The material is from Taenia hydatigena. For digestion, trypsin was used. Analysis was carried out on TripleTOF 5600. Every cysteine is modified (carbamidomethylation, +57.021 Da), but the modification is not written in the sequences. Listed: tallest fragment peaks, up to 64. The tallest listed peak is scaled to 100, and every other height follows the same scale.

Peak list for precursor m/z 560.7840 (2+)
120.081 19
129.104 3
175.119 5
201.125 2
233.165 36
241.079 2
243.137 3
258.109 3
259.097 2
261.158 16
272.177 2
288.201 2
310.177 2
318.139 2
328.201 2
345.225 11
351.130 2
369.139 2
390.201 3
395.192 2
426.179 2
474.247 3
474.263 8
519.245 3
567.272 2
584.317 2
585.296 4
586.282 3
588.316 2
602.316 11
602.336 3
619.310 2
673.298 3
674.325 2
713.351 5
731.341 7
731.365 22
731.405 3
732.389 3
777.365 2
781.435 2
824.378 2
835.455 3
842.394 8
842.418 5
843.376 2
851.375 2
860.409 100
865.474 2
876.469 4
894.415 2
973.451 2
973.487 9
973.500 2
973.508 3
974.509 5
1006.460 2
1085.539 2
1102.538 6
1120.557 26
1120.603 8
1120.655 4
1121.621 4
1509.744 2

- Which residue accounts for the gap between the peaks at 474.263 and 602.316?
  Subtraction gives 128.053, which matches the residue mass of glutamine (Q) (128.059).

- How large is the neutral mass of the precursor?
  It comes to 1119.553 Da, via (m/z − 1.00728) × 2.

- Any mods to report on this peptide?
  No.

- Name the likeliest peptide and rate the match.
  1) FLEEQEGLR (secure, 99%)

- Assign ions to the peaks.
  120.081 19 Imm-F
129.104 3 ?
175.119 5 y1
201.125 2 ?
233.165 36 a2
241.079 2 ?
243.137 3 ?
258.109 3 internal-EQ
259.097 2 ?
261.158 16 b2
272.177 2 ?
288.201 2 y2
310.177 2 ?
318.139 2 ?
328.201 2 y3-NH3
345.225 11 y3
351.130 2 ?
369.139 2 ?
390.201 3 b3
395.192 2 ?
426.179 2 ?
474.247 3 ?
474.263 8 y4
519.245 3 b4
567.272 2 ?
584.317 2 y5-H2O
585.296 4 y5-NH3
586.282 3 ?
588.316 2 ?
602.316 11 y5
602.336 3 ?
619.310 2 ?
673.298 3 ?
674.325 2 ?
713.351 5 y6-H2O
731.341 7 ?
731.365 22 y6
731.405 3 ?
732.389 3 ?
777.365 2 ?
781.435 2 ?
824.378 2 ?
835.455 3 ?
842.394 8 y7-H2O
842.418 5 ?
843.376 2 y7-NH3
851.375 2 ?
860.409 100 y7
865.474 2 ?
876.469 4 ?
894.415 2 ?
973.451 2 ?
973.487 9 ?
973.500 2 y8
973.508 3 ?
974.509 5 ?
1006.460 2 ?
1085.539 2 ?
1102.538 6 ?
1120.557 26 parent
1120.603 8 ?
1120.655 4 ?
1121.621 4 ?
1509.744 2 ?

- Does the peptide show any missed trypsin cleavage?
  No, none.

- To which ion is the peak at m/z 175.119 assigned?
  m/z 175.119 = y1; the last residue (R), charge 1+.